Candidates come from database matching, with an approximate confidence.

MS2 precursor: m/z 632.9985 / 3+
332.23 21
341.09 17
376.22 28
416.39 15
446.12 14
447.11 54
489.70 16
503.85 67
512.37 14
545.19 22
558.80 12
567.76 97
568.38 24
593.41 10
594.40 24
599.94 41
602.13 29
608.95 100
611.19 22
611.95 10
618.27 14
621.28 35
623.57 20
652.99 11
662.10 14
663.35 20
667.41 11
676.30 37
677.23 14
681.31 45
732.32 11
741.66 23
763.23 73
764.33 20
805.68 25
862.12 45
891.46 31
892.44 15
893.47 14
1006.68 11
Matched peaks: 416.39: y3 +QIR, 545.19: y4 +E, 676.30: y5 +M, 763.23: y6 +S, 891.46: y7 +Q, 446.12: y7^2, 608.95: y10^2 +PDL, 594.40: b4, 681.31: b5 +S, 341.09: b5^2, 447.11: b7^2 +PD, 1006.68: b8 +L, 503.85: b8^2, 567.76: b9^2 +Q, 611.19: b10^2 +S, 741.66: b12^2 +ME, 805.68: b13^2 +Q, 862.12: b14^2 +I, 663.35: b5-18, 558.80: b9-18^2, 732.32: b12-18^2, 677.23: y5 13C, 764.33: y6 13C, 892.44: y7 13C
Assignment: (tmt)-HGGLSPDLQSMEQIR [99%]
Modified residues: a TMT 6/10/11-plex tag on the N-terminus | Monoisotopic mass: 1895.9726 Da | Error: +0.5 ppm | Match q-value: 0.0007 | Neutral mass: 1895.974 Da | Peptide ends: one end was not made by the enzyme | Order not fixed by the main ion series: H1-L4, P6-D7

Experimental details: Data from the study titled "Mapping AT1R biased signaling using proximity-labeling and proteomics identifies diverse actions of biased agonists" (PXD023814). The sample was taken from Homo sapiens. Sample conditions: material: cells (streptavidin-enriched proximity-labeled proteins); genotype: doxycycline-inducible AT1R-APEX overexpression; extract: biotin-streptavidin enrichment; method: TMT multiplexed labeling, Orbitrap. The peptides come from proteins digested with trypsin. Fragmentation = CID. The fragment scans are low resolution (about ±0.5 m/z).